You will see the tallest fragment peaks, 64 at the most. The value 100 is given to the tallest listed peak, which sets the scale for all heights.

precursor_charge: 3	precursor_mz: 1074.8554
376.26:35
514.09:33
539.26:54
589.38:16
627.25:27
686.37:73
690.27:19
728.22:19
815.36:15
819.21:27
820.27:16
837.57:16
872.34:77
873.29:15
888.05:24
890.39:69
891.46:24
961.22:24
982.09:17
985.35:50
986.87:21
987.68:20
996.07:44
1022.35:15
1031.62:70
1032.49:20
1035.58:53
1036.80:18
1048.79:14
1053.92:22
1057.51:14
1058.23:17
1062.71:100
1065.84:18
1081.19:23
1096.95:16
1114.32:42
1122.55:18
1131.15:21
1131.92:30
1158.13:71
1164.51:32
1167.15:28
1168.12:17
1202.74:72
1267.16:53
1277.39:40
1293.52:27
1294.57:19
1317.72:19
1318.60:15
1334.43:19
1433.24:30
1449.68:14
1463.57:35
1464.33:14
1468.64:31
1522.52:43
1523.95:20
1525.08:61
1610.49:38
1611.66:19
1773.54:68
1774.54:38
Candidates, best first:
1. [TMT6plex]-DAHDDIVTSEVDFTSEAVTAAETTEALR, probability 99%
Calculated mass: 3221.5415 Da; Precursor mass error: +0.9 ppm; Share of listed intensity explained: 47%; Cleavages seen: 14 of 27; Stretches of unproven order: D1-I6, T8-F13, S15-E16, T24-A26
Explained peaks: 589.38 y5 | 690.27 y6 | 819.21 y7 | 820.27 y7 isotope | 837.57 b13²⁺ | 888.05 b14²⁺ | 890.39 y8 | 891.46 y8 isotope | 961.22 y9 | 986.87 b16-H2O²⁺ | 996.07 b16²⁺ | 1022.35 b17-H2O²⁺ | 1031.62 b17²⁺ | 1062.71 y10 | 1081.19 b18²⁺ | 1114.32 y21²⁺ | 1122.55 b19-H2O²⁺ | 1131.92 b19²⁺ | 1158.13 b20-H2O²⁺ | 1164.51 y22²⁺ | 1167.15 b20²⁺ | 1202.74 b21²⁺ | 1267.16 b22²⁺ | 1317.72 b23²⁺ | 1468.64 b26²⁺ | 1525.08 b27²⁺

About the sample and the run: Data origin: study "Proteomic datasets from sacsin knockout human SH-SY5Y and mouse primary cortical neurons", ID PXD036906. The specimen is from Mus musculus. The protease used was trypsin. Fragmented using CID. Fragment masses are of low resolution, good to about 0.5 m/z.